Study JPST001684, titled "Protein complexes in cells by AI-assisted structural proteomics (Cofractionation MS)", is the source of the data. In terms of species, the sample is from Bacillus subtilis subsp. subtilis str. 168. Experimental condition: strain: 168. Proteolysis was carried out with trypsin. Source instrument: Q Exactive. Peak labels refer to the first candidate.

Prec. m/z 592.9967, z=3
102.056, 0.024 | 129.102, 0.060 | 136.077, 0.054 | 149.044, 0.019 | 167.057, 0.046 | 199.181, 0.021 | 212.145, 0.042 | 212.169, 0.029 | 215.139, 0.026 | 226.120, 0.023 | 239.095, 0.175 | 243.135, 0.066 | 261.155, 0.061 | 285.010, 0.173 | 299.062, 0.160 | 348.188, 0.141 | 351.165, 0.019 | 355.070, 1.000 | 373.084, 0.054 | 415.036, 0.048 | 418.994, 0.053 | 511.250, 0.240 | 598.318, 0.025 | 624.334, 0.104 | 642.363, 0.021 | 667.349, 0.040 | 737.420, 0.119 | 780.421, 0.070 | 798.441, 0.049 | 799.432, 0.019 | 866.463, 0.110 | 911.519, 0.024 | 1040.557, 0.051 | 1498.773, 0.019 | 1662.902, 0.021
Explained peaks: 102.06 -> Imm-E, 129.10 -> y(1)-H2O, 136.08 -> Imm-Y, 261.16 -> y(2), 348.19 -> y(3), 511.25 -> y(4), 598.32 -> b(6), 624.33 -> y(5), 667.35 -> b(7)-H2O, 737.42 -> y(6), 780.42 -> b(8)-H2O, 798.44 -> b(8), 866.46 -> y(7), 911.52 -> b(9), 1040.56 -> b(10)
Candidates, best first: {"SPQTLASLLELLYSNK": 0.99}
Modifications: none; Calculated mass: 1775.9669 Da; Share of listed intensity explained: 37%; Species: Bacillus subtilis